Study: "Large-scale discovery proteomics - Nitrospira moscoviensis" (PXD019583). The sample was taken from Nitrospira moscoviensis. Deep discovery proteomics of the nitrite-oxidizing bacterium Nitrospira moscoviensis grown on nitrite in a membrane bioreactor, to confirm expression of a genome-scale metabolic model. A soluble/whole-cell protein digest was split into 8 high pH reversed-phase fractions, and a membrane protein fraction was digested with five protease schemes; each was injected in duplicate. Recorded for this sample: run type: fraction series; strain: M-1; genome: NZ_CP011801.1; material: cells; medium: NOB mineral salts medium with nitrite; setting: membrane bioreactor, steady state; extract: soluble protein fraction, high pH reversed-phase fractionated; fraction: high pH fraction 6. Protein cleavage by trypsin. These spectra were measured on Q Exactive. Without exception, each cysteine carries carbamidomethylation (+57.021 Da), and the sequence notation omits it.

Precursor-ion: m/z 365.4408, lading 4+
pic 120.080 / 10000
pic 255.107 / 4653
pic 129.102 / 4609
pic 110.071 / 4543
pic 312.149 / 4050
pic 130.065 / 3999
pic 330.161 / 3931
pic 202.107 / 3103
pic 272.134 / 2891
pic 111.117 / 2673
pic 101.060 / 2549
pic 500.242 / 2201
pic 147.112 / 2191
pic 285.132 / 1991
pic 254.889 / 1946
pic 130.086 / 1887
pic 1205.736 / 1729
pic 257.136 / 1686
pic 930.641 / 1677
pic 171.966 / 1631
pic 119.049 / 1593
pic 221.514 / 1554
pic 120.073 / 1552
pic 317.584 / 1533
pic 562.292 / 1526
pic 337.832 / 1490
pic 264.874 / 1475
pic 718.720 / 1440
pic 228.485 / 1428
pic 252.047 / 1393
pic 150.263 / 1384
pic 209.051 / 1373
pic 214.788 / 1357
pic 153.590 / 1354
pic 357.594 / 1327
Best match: DRLDLFHGPNFK
Probability correct: 0.90
Mods: none | Formula: C67H99N19O18 | Calculated monoisotopic mass: 1457.7415 Da | Backbone bonds with an ion: 4 of 11 | Source protein: Putative Mannosyltransferase (NITMOv2_3519, A0A0K2GG51)
Assigned peaks:
110.071 Imm-H
120.080 Imm-F
129.102 y1-18
130.086 y1-17
147.112 y1
255.107 b2-17
272.134 b2
500.242 b4
562.292 y5